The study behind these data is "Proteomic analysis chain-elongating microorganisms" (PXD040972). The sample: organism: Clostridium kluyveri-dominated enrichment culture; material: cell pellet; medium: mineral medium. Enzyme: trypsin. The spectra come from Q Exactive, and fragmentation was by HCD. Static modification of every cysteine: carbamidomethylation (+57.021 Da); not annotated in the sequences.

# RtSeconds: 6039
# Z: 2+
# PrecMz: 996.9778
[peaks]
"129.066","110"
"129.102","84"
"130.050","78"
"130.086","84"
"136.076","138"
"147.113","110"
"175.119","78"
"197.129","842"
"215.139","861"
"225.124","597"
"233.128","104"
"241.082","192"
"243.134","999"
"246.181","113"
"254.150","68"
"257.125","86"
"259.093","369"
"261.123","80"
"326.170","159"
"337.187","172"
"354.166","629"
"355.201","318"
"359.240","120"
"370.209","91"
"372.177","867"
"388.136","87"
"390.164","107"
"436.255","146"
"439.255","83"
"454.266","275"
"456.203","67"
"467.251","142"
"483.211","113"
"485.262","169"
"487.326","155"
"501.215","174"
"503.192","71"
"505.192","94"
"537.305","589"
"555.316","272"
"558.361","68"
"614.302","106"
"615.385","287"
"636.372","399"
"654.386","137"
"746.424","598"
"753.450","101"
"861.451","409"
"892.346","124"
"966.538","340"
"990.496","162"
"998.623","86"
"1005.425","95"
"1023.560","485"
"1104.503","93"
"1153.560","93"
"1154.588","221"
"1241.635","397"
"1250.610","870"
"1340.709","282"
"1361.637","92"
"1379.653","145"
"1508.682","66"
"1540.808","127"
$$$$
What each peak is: 129.066: internal GA; 129.102: y1-H2O; 130.086: y1-NH3; 136.076: Imm-Y; 147.113: y1; 215.139: a2; 225.124: b2-H2O; 233.128: internal PY-CO; 241.082: internal EE-H2O; 243.134: b2; 246.181: y2; 257.125: internal GAQ; 259.093: internal EE; 261.123: internal PY; 354.166: b3-H2O; 370.209: internal GAQL; 372.177: b3; 390.164: internal EPY; 467.251: b4-H2O; 485.262: b4; 487.326: y4; 505.192: internal PYEN(deam); 558.361: y5; 614.302: b5; 615.385: y6; 746.424: y7; 861.451: y8; 990.496: y9; 1153.560: y10; 1250.610: y11; 1361.637: y12-H2O; 1379.653: y12; 1508.682: y13
Top candidate: EIELEEPYEN(deam)MGAQLVK (99%)
Calculated monoisotopic mass: 1991.9398 Da | Precursor mass error: +0.6 ppm | Explained intensity: 58% | Backbone bonds with an ion: 14 of 16 | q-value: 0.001